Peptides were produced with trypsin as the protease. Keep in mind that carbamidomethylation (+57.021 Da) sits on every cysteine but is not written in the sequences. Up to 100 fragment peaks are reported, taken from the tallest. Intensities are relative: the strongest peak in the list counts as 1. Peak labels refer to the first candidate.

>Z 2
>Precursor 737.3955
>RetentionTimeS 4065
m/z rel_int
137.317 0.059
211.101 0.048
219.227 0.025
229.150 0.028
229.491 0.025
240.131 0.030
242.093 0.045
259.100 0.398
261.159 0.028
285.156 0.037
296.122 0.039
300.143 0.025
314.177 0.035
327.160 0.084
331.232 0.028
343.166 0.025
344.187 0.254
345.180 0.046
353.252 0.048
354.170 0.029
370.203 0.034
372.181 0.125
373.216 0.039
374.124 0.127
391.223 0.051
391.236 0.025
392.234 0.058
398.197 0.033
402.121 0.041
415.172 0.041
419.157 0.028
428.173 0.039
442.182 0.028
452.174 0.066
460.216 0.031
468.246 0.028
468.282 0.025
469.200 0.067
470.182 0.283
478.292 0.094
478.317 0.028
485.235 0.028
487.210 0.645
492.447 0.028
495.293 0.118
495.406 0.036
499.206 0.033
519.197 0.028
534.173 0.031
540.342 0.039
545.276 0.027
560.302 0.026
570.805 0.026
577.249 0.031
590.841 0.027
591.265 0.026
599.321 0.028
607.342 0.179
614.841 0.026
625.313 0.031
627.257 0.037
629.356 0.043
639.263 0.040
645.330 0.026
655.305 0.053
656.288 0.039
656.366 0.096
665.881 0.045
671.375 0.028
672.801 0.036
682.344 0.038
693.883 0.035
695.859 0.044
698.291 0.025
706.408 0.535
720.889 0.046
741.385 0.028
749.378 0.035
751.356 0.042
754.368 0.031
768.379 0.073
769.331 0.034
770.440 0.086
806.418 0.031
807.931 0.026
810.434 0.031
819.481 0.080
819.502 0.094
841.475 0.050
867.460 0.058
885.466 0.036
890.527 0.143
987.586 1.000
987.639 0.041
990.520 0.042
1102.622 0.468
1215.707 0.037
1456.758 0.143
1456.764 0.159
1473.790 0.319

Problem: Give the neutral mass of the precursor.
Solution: 1472.776 Da; that is (m/z − 1.00728) times 2.

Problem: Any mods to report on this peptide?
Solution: Negative.

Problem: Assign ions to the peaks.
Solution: 259.100 is b3; 261.159 is int. FI; 285.156 is int. GNI; 331.232 is y3; 354.170 is b4-H2O; 372.181 is b4; 469.200 is b5-H2O; 470.182 is b5-NH3; 478.292 is y4; 487.210 is b5; 607.342 is y5; 655.305 is b7; 656.366 is y12-H2O(2+); 693.883 is y13(2+); 706.408 is y6; 751.356 is b8-NH3; 768.379 is b8; 819.502 is y7; 867.460 is b9; 890.527 is y8; 987.586 is y9; 1102.622 is y10; 1215.707 is y11; 1473.790 is precursor

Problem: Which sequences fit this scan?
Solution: SGNIDPAIVEFIAK
Assignment confidence: high, 99%

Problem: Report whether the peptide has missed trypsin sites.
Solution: No, none.

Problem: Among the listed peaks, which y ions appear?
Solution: y3, y4, y5, y6, y7, y8, y9, y10, y11 and y13.

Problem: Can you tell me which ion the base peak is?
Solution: The ion y9 accounts for m/z 987.586: the last 9 residues (PAIVEFIAK), charge 1+.